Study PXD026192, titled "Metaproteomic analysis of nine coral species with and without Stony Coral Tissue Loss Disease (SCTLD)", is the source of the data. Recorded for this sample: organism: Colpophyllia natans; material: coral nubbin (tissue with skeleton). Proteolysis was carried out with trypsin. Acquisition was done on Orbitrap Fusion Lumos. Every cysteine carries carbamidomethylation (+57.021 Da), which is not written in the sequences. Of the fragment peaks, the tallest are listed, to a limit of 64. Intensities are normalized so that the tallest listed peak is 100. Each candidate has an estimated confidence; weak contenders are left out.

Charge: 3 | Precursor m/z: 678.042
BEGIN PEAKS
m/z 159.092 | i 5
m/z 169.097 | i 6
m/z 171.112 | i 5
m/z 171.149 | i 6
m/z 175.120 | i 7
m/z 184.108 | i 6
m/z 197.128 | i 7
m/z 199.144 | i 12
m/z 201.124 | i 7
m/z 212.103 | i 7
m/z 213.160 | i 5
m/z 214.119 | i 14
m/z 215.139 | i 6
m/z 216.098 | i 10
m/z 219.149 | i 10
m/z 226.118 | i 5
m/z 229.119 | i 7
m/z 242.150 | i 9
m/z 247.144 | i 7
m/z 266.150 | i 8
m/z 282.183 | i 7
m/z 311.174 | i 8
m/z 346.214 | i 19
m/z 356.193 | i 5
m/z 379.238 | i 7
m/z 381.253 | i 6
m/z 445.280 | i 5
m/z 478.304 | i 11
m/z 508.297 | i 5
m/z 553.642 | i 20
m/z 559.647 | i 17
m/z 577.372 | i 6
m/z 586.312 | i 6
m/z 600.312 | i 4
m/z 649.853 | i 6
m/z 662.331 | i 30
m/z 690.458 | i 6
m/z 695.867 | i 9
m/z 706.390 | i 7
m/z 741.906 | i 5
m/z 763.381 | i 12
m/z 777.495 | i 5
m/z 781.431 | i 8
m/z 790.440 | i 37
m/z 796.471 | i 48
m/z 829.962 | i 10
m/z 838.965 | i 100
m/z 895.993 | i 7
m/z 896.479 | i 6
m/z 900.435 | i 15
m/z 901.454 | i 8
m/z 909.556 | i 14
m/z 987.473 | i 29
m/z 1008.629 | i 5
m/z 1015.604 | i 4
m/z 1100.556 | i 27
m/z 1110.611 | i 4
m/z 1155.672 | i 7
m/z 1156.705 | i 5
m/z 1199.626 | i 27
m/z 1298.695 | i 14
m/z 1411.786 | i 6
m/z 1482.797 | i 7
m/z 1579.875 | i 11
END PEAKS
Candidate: AAVNPPALVVLSHTPMSATR 99%
Modified residues: none | Calculated monoisotopic mass: 2031.0935 Da | Share of listed intensity explained: 67% | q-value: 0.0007 | Precursor neutral mass: 2031.104 Da
Peak labels:
169.097 PA internal
171.112 AV internal
171.149 VV-CO internal
175.120 y1
184.108 NP-CO internal
199.144 VV internal
201.124 LS internal
212.103 NP internal
213.160 LV internal
214.119 VN internal
242.150 b3
266.150 PPA internal
282.183 PAL internal
311.174 VNP internal
356.193 b4
379.238 PPAL internal
381.253 PALV internal
478.304 PPALV internal
577.372 PPALVV internal
600.312 y11 2+
649.853 y12 2+
662.331 y6
706.390 y13 2+
741.906 y14 2+
763.381 y7
781.431 y15-H2O 2+
790.440 y15 2+
829.962 y16-H2O 2+
838.965 y16 2+
895.993 y17 2+
900.435 y8
987.473 y9
1100.556 y10
1199.626 y11
1298.695 y12
1411.786 y13
1482.797 y14
1579.875 y15